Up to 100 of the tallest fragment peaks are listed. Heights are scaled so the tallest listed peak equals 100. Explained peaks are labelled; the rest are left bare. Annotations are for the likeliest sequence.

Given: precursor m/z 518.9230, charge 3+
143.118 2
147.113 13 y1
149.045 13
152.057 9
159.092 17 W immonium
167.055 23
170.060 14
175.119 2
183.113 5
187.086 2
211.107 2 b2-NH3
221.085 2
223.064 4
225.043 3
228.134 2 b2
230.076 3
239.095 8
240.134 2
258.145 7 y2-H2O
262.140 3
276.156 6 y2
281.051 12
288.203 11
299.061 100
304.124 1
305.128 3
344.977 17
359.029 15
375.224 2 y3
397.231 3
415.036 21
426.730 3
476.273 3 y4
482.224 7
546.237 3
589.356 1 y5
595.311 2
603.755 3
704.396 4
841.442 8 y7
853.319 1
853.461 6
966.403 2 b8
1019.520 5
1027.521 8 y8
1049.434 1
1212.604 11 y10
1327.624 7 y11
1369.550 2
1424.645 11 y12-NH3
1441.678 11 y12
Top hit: INDGQWHDITVEK [secure, 99%]
Modified residues: none | Formula: C68H103N19O23 | Cleavages seen: 10 of 12 | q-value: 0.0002

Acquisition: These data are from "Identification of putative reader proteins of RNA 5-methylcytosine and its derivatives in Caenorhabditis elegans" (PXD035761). The sample analysed here came from Caenorhabditis elegans. Recorded for this sample: material: whole worm lysate, RNA bait pulldown; time: gravid adult; medium: NGM plates with E. coli HB101. Cleaved with trypsin. Which instrument? Q Exactive. These are deconvoluted peaks, so an ion of higher charge, the precursor included, can appear at its 1+ m/z.